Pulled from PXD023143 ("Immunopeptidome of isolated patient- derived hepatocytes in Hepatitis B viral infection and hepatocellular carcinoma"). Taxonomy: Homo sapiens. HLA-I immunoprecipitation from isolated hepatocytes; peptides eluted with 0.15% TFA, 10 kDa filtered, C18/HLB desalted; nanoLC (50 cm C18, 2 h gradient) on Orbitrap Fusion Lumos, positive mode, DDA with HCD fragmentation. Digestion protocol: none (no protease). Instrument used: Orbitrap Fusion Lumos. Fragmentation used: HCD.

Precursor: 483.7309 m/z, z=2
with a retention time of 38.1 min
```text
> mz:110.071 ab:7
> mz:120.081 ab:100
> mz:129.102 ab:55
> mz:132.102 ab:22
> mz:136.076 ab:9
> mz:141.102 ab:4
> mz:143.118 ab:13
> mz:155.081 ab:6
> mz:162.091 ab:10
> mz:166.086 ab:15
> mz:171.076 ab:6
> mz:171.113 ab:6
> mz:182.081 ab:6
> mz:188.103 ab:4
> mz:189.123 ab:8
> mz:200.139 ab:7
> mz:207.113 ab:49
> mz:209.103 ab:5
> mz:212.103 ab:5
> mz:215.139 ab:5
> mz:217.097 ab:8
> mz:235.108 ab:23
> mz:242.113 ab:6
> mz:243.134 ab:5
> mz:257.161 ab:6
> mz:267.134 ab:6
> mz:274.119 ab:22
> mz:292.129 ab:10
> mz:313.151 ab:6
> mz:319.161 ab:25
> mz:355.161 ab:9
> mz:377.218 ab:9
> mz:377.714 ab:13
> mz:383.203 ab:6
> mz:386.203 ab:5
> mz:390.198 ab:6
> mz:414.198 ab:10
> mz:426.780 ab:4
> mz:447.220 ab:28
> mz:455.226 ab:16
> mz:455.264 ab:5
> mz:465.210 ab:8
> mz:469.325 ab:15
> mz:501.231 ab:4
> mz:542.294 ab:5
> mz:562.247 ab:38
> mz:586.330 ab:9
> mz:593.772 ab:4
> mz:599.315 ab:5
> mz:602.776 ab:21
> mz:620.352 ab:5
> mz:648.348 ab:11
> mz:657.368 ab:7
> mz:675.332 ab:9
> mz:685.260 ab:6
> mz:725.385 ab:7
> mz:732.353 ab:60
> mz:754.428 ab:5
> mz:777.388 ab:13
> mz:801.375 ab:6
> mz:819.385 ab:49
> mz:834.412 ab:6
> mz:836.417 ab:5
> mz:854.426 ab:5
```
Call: FSGLDGAKGD (almost certain, 99%)
Modifications: none
Calculated mass: 965.4454 Da
Source protein: Collagen alpha-1(I) chain (COL1A1, P02452)
Measured neutral mass: 965.447 Da
Order not shown by the fragments: K8-D10
Fragment assignments:
m/z 120.081: immonium F
m/z 732.353: y8
m/z 819.385: y9
m/z 207.113: a2
m/z 562.247: y6
m/z 447.220: y5
m/z 319.161: y3
m/z 235.108: b2
m/z 274.119: b3-18
m/z 143.118: int. GL-28
m/z 292.129: b3
m/z 675.332: y7
m/z 217.097: b2-18
m/z 200.139: int. AK
m/z 801.375: y9-18
m/z 257.161: int. GAK
m/z 390.198: y4
m/z 171.113: int. GL